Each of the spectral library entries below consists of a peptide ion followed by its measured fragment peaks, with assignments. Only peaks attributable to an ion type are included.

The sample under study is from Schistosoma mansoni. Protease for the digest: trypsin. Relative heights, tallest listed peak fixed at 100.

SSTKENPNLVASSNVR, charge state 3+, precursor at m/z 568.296
633.332|100 "y_6"
732.400|43 "y_7"
562.296|22 "y_5"
647.300|20 "b_6"
858.393|16 "b_8"
845.485|11 "y_8"
971.481|8 "b_9"
175.119|7 "y_1"
212.103|7 "internal-NP"
147.076|6 "a_2"
175.072|5 "b_2"
841.376|4 "b_8-17"
475.263|4 "y_4"
714.389|4 "y_13^2"
615.319|4 "y_6-18"
325.187|3 "internal-PNL"
158.093|2 "y_1-17"
Conf.: 0.99